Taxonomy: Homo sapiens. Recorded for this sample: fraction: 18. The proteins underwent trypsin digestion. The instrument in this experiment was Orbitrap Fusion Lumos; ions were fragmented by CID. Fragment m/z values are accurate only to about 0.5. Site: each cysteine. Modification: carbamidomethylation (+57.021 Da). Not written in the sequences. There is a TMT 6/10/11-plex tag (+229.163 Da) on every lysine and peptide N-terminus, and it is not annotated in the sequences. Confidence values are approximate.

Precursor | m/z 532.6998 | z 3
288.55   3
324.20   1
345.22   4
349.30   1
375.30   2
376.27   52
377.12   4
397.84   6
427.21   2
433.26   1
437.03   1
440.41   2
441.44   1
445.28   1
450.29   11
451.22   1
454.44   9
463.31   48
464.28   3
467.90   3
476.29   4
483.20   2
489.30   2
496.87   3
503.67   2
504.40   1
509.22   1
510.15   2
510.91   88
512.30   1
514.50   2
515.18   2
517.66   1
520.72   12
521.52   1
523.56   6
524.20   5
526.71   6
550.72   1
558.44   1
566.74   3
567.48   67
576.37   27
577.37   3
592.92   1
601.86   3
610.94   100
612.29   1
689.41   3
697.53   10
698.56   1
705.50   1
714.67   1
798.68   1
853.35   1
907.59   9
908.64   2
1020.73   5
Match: QIILPLIISK
Reliability: very high
Precursor error: -1.0 ppm; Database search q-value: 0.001; From protein: Acetyl-coenzyme A transporter 1 (SLC33A1, O00400); Residues: 356-365; Taxon: Homo sapiens; Precursor neutral mass: 1595.078 Da; Stretches of unproven order: Q1-L4
Annotation:
288.55   3 ?
324.20   1 ?
345.22   4 y4(2+)
349.30   1 ?
375.30   2 ?
376.27   52 y1
377.12   4 y1 13C
397.84   6 b5(2+)
427.21   2 ?
433.26   1 ?
437.03   1 ?
440.41   2 ?
441.44   1 ?
445.28   1 ?
450.29   11 y6(2+)
451.22   1 ?
454.44   9 b6(2+)
463.31   48 y2
464.28   3 y2 13C
467.90   3 ?
476.29   4 ?
483.20   2 ?
489.30   2 ?
496.87   3 ?
503.67   2 ?
504.40   1 ?
509.22   1 ?
510.15   2 ?
510.91   88 b7(2+)
512.30   1 ?
514.50   2 ?
515.18   2 ?
517.66   1 ?
520.72   12 ?
521.52   1 ?
523.56   6 ?
524.20   5 ?
526.71   6 p-H2O(3+)
550.72   1 ?
558.44   1 ?
566.74   3 ?
567.48   67 b8(2+)
576.37   27 y3
577.37   3 y3 13C
592.92   1 ?
601.86   3 b9-H2O(2+)
610.94   100 b9(2+)
612.29   1 ?
689.41   3 y4
697.53   10 b4
698.56   1 b4 13C
705.50   1 ?
714.67   1 ?
798.68   1 ?
853.35   1 ?
907.59   9 b6
908.64   2 b6 13C
1020.73   5 b7